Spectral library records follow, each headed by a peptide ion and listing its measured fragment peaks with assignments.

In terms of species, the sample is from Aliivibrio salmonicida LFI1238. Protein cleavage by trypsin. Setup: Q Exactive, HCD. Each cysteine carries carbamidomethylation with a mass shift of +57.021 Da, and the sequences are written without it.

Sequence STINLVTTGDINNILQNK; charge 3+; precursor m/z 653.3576
136.076	15	?
140.071	14	?
143.118	10	?
147.113	32	y1
155.118	10	?
167.081	10	?
175.119	18	?
180.102	12	?
183.113	16	?
185.092	21	?
185.165	10	?
187.144	16	?
189.087	18	b2
195.076	17	?
199.180	34	?
200.139	57	?
201.123	21	?
203.103	22	?
204.134	10	?
205.064	11	?
213.087	49	?
215.139	15	?
226.118	15	?
227.175	11	?
228.134	60	?
229.093	15	?
229.118	14	?
231.097	21	?
242.150	14	?
243.134	13	?
244.129	14	y2-NH3
260.197	14	?
261.155	52	y2
274.103	16	internal TGD
280.165	13	?
284.160	21	b3-H2O
308.160	16	?
326.171	49	?
327.203	16	internal NLV
341.218	20	internal INL
342.177	14	internal INN
344.181	15	?
371.206	16	y3-H2O
372.187	28	y3-NH3
375.151	13	internal TTGD
389.214	20	y3
391.237	10	?
398.203	13	b4-H2O
416.213	13	b4
478.269	27	?
502.298	63	y4
511.287	13	b5-H2O
529.298	22	b5
577.337	9	?
615.382	16	y5
664.370	21	?
697.389	15	?
729.423	16	?
735.407	35	?
843.468	27	y7
850.433	100	?
910.499	12	?
963.517	46	?
1076.601	17	?
How sure: 99%

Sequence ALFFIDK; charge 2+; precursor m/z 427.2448
70.066	4	?
72.081	7	?
84.045	1	?
84.081	9	immonium K-NH3
86.097	100	immonium L/I
92.174	2	?
110.071	2	?
120.081	48	immonium F
129.102	10	y1-H2O
130.065	2	?
130.086	6	y1-NH3
136.076	11	?
147.113	15	y1
157.133	98	a2
159.092	3	?
170.060	1	?
173.128	1	?
175.119	3	?
185.128	20	b2
185.165	3	?
193.097	3	?
200.139	1	?
226.119	3	?
228.134	1	?
229.118	1	internal ID
233.165	7	internal LF-CO
244.129	3	y2-H2O
245.113	2	y2-NH3
261.159	3	internal LF
262.139	28	y2
267.149	18	internal FF-CO
284.139	1	?
287.175	1	?
295.144	16	internal FF
357.213	1	y3-H2O
361.183	1	?
375.223	13	y3
376.187	3	internal FID
408.227	2	internal LFF
522.292	8	y4
523.255	1	internal FFID
524.248	1	?
669.359	8	y5
How sure: 99%

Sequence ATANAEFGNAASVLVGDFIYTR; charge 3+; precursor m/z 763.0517
158.092	5	y1-NH3
159.113	4	internal SV-CO
172.072	4	internal GN
173.092	7	b2
173.128	6	?
175.119	21	y1
185.165	11	internal VL-CO
186.087	11	internal AN
187.071	6	?
187.108	4	internal SV
201.123	9	?
212.103	10	?
213.160	8	internal VL
226.119	9	b3-H2O
229.118	4	?
233.165	6	?
240.134	4	?
259.140	4	y2-NH3
263.103	4	internal DF
272.124	5	internal VGD
276.167	10	y2
300.155	4	?
303.177	5	?
320.124	7	internal GDF
358.174	5	b4
402.246	4	?
412.183	4	b5-NH3
422.204	8	y3-NH3
429.209	8	b5
433.209	4	internal GDFI
439.230	22	y3
473.283	11	?
474.215	11	?
509.733	6	?
530.235	4	?
535.733	5	?
540.243	5	b6-H2O
541.224	4	b6-NH3
544.244	8	?
552.315	11	y4
558.251	7	b6
601.342	18	?
699.382	46	y5
714.426	12	?
814.409	20	y6
861.494	7	?
871.430	100	y7
876.382	9	b9
930.396	7	b10-NH3
947.421	11	b10
970.499	58	y8
990.542	5	?
1007.439	4	?
1018.459	5	b11
1070.461	5	?
1083.584	31	y9
1087.479	19	b12-H2O
1105.486	5	b12
1119.582	6	?
1175.537	5	?
1182.649	4	y10
1183.654	4	y10 iso1
1186.553	4	b13-H2O
1269.686	10	y11
How sure: 99%

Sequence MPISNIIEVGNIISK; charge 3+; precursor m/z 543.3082
120.081	100	?
129.102	56	y1-H2O
130.065	17	?
130.086	28	y1-NH3
136.076	44	?
143.118	17	?
147.113	47	y1
157.133	26	?
159.076	18	?
171.149	16	?
172.071	33	?
173.128	33	?
175.119	43	?
183.113	24	?
183.149	30	?
185.128	18	?
185.165	30	?
187.071	19	?
197.128	29	?
200.139	17	?
201.123	49	?
211.144	19	?
213.159	20	?
215.139	22	?
225.123	32	?
228.134	26	?
229.118	19	?
234.145	48	y2
243.134	23	?
257.161	13	?
271.140	25	internal VGN
285.155	50	internal GNI
288.203	17	?
298.176	19	internal PIS
315.166	24	internal ISN
340.150	55	?
342.184	23	b3
347.229	38	y3
356.229	16	?
375.235	32	?
382.173	16	?
383.192	18	?
384.224	19	internal VGNI
411.186	46	?
412.220	22	internal PISN
467.261	18	?
480.282	15	?
490.262	59	?
495.256	24	?
497.309	15	?
525.248	31	b5-H2O
525.303	42	internal PISNI
551.266	14	?
603.346	61	?
628.348	45	a6
631.377	76	y6
639.316	17	b6-NH3
656.343	100	b6
674.381	48	?
730.446	40	y7
732.387	41	?
841.475	21	y8-H2O
859.487	64	y8
898.473	14	b8
How sure: 99%

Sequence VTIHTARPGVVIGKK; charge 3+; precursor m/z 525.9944
110.071	23	immonium H
128.107	7	?
129.102	100	y1-H2O
130.086	21	y1-NH3
147.113	31	y1
166.061	5	?
173.128	14	a2
175.119	4	?
183.113	8	b2-H2O
186.124	18	?
187.144	8	?
201.123	17	b2
223.155	3	?
239.114	3	?
251.150	9	?
257.197	4	y2-H2O
260.143	6	?
275.207	11	y2
293.113	5	?
296.197	4	b3-H2O
332.229	6	y3
352.198	3	internal TIH
406.198	9	?
409.735	3	?
413.859	3	?
415.591	9	?
421.594	18	y12 3+
423.206	3	?
445.313	4	y4
452.778	3	?
453.286	4	?
457.271	3	?
459.290	5	y13 3+
459.622	6	y13 3+ iso1
461.291	8	?
466.277	4	?
492.971	10	y14 3+
501.376	4	?
512.833	4	y10 2+
516.802	5	b10 2+
519.991	4	prec-H2O 3+
520.325	6	prec-H2O 3+ iso1
549.830	6	?
550.267	3	?
554.855	3	?
558.835	5	?
563.358	23	y11 2+
622.881	7	b12 2+
630.420	5	?
631.888	28	y12 2+
643.318	4	?
643.815	5	?
688.427	9	y13 2+
688.930	11	y13 2+ iso1
724.440	3	?
738.954	8	y14 2+
775.473	3	?
778.416	3	?
793.481	32	?
903.553	3	?
921.576	8	?
931.548	5	?
979.607	7	?
988.569	4	?
How sure: 99%